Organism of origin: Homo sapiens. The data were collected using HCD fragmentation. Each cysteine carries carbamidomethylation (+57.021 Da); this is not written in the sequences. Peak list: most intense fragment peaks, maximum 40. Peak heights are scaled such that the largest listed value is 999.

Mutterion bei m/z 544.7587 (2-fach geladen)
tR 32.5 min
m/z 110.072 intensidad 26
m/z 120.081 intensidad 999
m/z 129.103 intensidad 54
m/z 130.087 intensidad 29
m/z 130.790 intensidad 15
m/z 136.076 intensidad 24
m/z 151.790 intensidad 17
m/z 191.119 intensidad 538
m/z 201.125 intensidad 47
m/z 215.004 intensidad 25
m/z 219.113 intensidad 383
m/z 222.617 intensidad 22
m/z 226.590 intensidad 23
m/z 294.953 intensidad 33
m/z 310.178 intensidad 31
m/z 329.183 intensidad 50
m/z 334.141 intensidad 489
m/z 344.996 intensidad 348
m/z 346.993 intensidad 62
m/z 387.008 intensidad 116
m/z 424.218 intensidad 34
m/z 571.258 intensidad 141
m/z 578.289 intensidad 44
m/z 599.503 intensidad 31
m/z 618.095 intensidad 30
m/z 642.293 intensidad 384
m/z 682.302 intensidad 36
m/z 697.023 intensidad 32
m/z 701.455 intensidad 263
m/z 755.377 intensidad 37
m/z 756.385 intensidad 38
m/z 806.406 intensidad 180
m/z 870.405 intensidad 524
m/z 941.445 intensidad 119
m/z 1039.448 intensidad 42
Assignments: {"y2": 310.178, "y3": 424.218, "y4": 571.258, "y5": 642.293, "y6": 755.377, "y7": 870.405, "y8": 941.445, "b2": 219.113, "b3": 334.141, "y1-H2O": 129.103, "y1-NH3": 130.087, "y7-CH4SO": 806.406, "a2": 191.119, "imm. F": 120.081, "imm. Y": 136.076}
Candidate peptides:
#1 FADLAM[+15.9949]NYK	0.99
Formula: C49H73N11O15S
Precursor error: +1.8 ppm
Bond coverage: 7 of 8
Source protein: Tryptophan 5-hydroxylase 1 (TPH1, P17752)
Order not shown by the fragments: Y8-K9